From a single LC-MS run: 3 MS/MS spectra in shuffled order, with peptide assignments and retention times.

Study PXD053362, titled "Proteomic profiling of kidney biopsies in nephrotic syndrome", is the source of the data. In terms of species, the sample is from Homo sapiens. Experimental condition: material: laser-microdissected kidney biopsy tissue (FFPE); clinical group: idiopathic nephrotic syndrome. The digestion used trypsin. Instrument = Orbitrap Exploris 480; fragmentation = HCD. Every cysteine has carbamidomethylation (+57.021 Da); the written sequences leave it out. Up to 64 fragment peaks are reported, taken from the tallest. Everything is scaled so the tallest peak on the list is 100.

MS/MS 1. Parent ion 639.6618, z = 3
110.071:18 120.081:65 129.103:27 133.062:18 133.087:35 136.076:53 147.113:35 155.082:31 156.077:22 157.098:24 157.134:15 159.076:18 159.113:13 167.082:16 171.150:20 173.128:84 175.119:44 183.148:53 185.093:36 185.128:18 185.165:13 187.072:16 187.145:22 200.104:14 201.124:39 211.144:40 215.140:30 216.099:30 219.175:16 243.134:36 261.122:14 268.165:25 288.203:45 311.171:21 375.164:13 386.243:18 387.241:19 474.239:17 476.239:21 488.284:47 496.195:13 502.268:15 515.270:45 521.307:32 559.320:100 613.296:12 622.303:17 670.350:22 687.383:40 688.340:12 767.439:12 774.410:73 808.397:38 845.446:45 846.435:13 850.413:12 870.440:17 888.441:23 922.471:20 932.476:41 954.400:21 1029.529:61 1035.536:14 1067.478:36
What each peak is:
129.103 → internal VG-CO
136.076 → immonium Y
155.082 → internal GP
157.098 → internal VG
157.134 → internal IA-CO
159.076 → internal SA
167.082 → internal PS-H2O
173.128 → a2
175.119 → y1
183.148 → internal PI-CO
185.093 → internal PS
185.128 → internal IA
187.072 → internal GE
200.104 → internal QA
201.124 → b2
211.144 → internal PI
215.140 → internal EL-CO
216.099 → internal SQ
243.134 → internal EL
268.165 → internal GPI
288.203 → y2
488.284 → y4
502.268 → internal PIAYG
515.270 → y10 2+
521.307 → b6-H2O
559.320 → y5
670.350 → y6-NH3
687.383 → y6
774.410 → y7
845.446 → y8
850.413 → y17-NH3 2+
870.440 → b9-H2O
888.441 → b9
932.476 → y9
1029.529 → y10
Leading candidate: TVGPIAYGEPSASQAAELR (very high, 99%)
Recorded at 58.0 min

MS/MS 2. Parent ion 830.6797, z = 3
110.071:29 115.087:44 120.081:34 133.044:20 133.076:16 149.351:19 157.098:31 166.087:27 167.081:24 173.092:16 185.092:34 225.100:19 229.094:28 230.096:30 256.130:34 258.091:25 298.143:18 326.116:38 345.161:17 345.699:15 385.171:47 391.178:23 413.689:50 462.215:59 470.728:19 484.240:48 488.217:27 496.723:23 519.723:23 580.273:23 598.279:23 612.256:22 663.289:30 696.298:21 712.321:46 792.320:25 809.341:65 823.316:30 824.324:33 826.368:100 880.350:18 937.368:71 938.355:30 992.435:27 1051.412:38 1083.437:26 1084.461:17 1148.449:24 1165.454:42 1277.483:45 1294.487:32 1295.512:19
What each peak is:
110.071 → immonium H
120.081 → immonium F
133.044 → immonium C(cam)
157.098 → a2
166.087 → y1
167.081 → b2-H2O
185.092 → b2
225.100 → internal SH
229.094 → internal NN
230.096 → internal PC-CO
256.130 → b3
258.091 → internal PC
326.116 → y2
385.171 → b4
484.240 → b5
580.273 → b6-H2O
598.279 → b6
663.289 → y5
712.321 → b7
809.341 → b8-NH3
823.316 → y6
824.324 → y14-NH3 2+
826.368 → b8
880.350 → y7
937.368 → y8
938.355 → y16-NH3 2+
1051.412 → y9
1083.437 → b10
1165.454 → y10
1277.483 → y11-NH3
1294.487 → y11
Leading candidate: SPAEVNNNPCLENNGGCSHLCF (very high, 98%)
Recorded at 58.2 min

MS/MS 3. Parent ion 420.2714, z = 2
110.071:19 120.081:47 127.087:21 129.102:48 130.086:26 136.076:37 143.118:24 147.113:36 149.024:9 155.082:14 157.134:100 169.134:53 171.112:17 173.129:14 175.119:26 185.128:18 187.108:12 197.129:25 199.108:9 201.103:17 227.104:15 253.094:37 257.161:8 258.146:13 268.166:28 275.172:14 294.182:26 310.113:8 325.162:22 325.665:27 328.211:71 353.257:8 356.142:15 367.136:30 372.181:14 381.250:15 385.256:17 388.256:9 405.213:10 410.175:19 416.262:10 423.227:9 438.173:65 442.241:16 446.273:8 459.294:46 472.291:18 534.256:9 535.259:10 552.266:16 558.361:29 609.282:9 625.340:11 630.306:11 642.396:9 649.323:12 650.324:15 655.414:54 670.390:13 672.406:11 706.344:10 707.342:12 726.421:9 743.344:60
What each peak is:
129.102 → y1-H2O
130.086 → y1-NH3
147.113 → y1
157.134 → a2
185.128 → b2
257.161 → y2-H2O
258.146 → y2-NH3
268.166 → internal PVA
275.172 → y2
328.211 → y6 2+
353.257 → a4
381.250 → b4
388.256 → y3
459.294 → y4
558.361 → y5
655.414 → y6
Leading candidate: AIPVALQK (very high, 99%)
Recorded at 36.9 min